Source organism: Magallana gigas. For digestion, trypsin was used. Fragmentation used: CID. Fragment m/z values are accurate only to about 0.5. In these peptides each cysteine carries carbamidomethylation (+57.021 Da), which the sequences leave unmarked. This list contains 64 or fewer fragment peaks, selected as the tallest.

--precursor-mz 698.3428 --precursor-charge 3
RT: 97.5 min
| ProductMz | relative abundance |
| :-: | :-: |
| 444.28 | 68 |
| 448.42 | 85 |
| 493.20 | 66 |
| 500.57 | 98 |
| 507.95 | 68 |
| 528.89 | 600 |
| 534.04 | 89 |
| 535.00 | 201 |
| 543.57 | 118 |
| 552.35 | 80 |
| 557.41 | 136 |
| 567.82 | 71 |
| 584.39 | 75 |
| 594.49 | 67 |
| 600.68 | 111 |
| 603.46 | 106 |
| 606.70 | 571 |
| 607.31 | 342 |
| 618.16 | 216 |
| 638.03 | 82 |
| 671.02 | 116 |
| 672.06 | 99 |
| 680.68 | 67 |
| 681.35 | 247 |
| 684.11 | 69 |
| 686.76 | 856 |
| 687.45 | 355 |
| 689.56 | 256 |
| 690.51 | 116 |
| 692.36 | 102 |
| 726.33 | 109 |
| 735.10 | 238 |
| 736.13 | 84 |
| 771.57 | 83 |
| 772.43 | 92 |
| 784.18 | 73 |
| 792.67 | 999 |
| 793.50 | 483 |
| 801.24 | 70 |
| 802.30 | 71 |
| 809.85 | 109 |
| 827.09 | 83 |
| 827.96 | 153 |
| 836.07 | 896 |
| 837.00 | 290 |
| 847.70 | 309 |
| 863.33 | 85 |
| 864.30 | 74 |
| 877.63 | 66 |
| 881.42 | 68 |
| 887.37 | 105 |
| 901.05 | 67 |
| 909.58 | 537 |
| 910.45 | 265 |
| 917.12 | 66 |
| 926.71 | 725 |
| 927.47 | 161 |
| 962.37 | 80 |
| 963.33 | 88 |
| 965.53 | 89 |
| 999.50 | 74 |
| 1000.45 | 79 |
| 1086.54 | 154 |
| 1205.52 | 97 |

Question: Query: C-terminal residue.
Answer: Lysine, symbol K.

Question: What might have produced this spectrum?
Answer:
1. QFFSDQQVLLDTHMQQK | 99%

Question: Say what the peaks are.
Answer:
y7++: 444.28
b4-NH3: 493.20
y13+++: 528.89
y4: 534.04
y9++: 557.41
y10++ or y15+++: 606.70
y11++: 671.02
prec-H2O+++: 692.36
y12++: 735.10
b13-H2O++: 771.57
y6: 772.43
y13++: 792.67
y14-H2O++: 827.09
y14++: 836.07
b7-H2O: 863.33
b7: 881.42
y7: 887.37
y15++: 909.58
y8: 1000.45

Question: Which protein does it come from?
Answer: Ferrochelatase (A0A8W8P4L2), residues 396 to 412 (not unique: other genes encoding it, 2).